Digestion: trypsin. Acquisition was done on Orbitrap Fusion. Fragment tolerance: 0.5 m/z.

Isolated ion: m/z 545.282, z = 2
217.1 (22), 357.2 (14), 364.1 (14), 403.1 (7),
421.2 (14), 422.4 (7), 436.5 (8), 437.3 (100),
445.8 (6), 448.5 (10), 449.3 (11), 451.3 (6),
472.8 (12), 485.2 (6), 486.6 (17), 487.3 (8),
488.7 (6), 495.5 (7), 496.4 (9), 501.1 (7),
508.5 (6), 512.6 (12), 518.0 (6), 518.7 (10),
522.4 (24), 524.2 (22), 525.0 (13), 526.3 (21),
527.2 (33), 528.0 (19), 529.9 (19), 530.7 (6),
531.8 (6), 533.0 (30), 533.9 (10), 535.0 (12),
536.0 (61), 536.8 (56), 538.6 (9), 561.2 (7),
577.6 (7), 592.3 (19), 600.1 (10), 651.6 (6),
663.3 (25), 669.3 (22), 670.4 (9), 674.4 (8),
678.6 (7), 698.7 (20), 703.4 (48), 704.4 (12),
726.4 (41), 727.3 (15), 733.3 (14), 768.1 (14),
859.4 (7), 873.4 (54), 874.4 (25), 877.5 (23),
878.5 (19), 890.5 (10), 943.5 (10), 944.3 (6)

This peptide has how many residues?
A total of 10 residues.

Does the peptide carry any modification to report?
No modification to report.

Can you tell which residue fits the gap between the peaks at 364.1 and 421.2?
The gap amounts to 57.1; the matching residue is glycine (G) at residue mass 57.0.

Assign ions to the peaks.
[(217.1, "b2"), (357.2, "y3"), (364.1, "b3"), (403.1, "b4-18"), (421.2, "b4"), (437.3, "y8(2+)"), (485.2, "y4"), (536.0, "p-18(2+)"), (669.3, "y6"), (670.4, "y6+i"), (726.4, "y7"), (727.3, "y7+i"), (733.3, "b7"), (873.4, "y8"), (874.4, "y8+i"), (943.5, "b9"), (944.3, "b9+i")]

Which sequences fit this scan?
SEFGPSQPLK - confident

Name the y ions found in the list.
y3, y4, y6, y7 and y8.

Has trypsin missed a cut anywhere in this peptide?
No site was missed.

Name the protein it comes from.
Adenosylhomocysteinase (KP509_08G040700, A0A8T2U511), residues 44 to 53.